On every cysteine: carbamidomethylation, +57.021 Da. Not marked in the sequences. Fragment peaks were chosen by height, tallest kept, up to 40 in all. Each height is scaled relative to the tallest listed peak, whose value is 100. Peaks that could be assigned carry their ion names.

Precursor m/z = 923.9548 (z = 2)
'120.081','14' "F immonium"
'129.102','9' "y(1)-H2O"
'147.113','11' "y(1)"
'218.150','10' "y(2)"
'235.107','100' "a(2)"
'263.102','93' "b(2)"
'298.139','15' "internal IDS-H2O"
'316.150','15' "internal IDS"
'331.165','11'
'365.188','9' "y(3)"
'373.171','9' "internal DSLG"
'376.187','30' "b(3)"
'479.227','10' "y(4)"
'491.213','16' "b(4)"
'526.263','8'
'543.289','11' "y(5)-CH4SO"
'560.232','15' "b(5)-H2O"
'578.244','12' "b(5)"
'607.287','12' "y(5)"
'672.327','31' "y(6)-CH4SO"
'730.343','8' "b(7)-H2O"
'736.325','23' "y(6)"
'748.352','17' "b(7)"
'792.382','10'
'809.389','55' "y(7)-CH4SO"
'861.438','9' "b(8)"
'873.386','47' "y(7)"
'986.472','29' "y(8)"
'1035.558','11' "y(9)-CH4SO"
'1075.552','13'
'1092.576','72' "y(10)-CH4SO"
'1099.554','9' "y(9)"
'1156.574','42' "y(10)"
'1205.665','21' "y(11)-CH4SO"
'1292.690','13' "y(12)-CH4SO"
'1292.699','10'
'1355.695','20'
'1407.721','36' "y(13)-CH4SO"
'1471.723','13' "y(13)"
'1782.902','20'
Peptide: DFIDSLGLLHEQNM[Oxidation]AK
Conf.: secure
Elemental formula: C80H127N21O27S; Error: +1.1 ppm; Cleavages seen: 14 of 15; Residues whose order the peaks leave open: D1-F2

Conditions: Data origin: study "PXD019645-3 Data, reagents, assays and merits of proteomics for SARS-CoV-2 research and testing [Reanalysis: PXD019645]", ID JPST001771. Recorded for this sample: material: cells. Cleavage enzyme: trypsin. Spectra from Orbitrap Fusion Lumos.